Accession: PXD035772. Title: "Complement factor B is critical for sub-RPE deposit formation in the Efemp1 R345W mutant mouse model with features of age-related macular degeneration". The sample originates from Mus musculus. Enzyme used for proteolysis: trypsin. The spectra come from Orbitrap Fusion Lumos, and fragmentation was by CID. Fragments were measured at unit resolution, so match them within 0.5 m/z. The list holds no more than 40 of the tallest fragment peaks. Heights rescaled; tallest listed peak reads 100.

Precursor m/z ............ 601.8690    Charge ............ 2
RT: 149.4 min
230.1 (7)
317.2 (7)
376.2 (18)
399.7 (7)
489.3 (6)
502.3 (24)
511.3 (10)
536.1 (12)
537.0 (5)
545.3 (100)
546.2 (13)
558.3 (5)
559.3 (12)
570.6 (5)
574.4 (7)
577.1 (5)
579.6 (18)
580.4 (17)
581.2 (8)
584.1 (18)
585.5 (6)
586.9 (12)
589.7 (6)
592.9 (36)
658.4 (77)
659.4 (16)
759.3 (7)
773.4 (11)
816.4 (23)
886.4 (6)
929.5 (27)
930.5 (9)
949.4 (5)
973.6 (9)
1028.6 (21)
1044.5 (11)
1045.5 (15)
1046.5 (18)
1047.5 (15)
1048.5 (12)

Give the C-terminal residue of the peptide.
It is arginine (R).

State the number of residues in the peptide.
Residue count: 9.

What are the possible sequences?
* (tmt)-SLDLTGIVR - 99%

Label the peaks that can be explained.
{"b1": 317.2, "y5 or b3": 545.3, "precursor-18^2": 592.9, "y6": 658.4, "y6 M+1": 659.4, "b5": 759.3, "y7": 773.4, "b6": 816.4, "y8": 886.4, "b7": 929.5, "b7 M+1": 930.5, "b8": 1028.6}

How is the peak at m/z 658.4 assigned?
m/z 658.4 is assigned as y6, that is, the last 6 residues (LTGIVR), charge 1+.

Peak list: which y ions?
y6, y7 and y8.

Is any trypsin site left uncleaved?
Zero missed sites.

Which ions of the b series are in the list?
b1, b5, b6, b7 and b8.